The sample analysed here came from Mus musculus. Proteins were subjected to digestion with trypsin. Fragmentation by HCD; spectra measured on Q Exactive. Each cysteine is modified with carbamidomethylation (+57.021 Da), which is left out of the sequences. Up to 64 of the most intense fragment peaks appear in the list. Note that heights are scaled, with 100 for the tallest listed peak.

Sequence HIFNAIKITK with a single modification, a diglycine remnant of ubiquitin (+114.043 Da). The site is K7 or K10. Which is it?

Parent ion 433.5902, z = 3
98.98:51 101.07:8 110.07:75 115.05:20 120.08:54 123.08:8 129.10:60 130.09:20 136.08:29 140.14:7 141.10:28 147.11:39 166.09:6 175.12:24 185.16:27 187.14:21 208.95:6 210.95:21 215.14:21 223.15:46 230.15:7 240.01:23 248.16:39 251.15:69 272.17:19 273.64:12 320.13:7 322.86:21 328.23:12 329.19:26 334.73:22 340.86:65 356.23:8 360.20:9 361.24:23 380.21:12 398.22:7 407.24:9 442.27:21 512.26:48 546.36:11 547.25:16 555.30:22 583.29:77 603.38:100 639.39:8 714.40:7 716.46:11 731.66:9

Agreement with y1 at 147.11, y2 at 248.16 and y3 at 361.24 is found for K7 but not for K10. Position of the modification: K7. Written out: HIFNAIK(gg)ITK.

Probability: 99%
Matched peaks:
- 110.07: immonium H
- 120.08: immonium F
- 129.10: y1-H2O
- 130.09: y1-NH3
- 147.11: y1
- 187.14: int IT-CO
- 215.14: int IT
- 223.15: a2
- 230.15: y2-H2O
- 248.16: y2
- 251.15: b2
- 328.23: int IK(gg)-CO
- 356.23: int IK(gg)
- 361.24: y3
- 380.21: b3-H2O
- 398.22: b3
- 442.27: y7-H2O(2+)
- 512.26: b4
- 555.30: a5
- 583.29: b5
- 603.38: y4
- 716.46: y5